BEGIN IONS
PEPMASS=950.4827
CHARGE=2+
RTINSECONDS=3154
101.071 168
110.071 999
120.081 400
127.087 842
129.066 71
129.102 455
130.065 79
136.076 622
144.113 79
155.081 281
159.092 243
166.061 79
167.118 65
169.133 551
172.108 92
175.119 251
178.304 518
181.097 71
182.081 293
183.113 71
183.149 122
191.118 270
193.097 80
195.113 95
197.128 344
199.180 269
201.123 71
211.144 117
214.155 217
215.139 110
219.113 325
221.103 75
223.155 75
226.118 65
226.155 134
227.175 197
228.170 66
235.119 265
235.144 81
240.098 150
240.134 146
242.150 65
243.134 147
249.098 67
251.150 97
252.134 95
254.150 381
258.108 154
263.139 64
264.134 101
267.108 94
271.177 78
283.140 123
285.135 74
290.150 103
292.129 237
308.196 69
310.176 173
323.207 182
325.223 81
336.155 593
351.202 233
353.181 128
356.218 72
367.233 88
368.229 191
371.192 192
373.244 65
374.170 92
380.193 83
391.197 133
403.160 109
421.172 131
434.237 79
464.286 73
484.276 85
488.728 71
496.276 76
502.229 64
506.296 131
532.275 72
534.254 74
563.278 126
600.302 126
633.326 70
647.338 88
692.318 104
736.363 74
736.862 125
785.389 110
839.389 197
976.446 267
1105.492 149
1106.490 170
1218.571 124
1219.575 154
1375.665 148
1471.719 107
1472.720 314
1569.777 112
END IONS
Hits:
1. FALPPGVLEHFETATRD | secure
Molecular formula: C87H130N22O26; Calculated monoisotopic mass: 1898.9527 Da; Bond coverage: 9 of 16; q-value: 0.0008; Residues the ladder does not order: F1-A2, L3-P4, P5-V7, T13-A14, T15-D17
Explained peaks:
* 110.071 = H immonium
* 120.081 = F immonium
* 191.118 = a2+
* 219.113 = b2+
* 252.134 = internal-PPG
* 254.150 = internal-PGV
* 308.196 = internal-LPP
* 351.202 = internal-PPGV
* 367.233 = internal-PGVL
* 374.170 = y3-NH3+
* 380.193 = internal-LEH
* 391.197 = y3+
* 464.286 = internal-PPGVL
* 488.728 = y8++
* 496.276 = internal-PGVLE
* 563.278 = y5+
* 692.318 = y6+
* 736.363 = y13++
* 736.862 = y13++ iso1
* 839.389 = y7+
* 976.446 = y8+
* 1105.492 = y9+
* 1106.490 = y9+ iso1
* 1218.571 = y10+
* 1219.575 = y10+ iso1
* 1471.719 = y13+

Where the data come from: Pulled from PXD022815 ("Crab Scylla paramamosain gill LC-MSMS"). Origin (species): Scylla paramamosain. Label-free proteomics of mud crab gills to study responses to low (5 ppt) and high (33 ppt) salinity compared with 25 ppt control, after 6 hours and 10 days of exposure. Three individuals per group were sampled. The protease used was trypsin. Spectra were acquired by HCD fragmentation; the instrument was Orbitrap Fusion Lumos.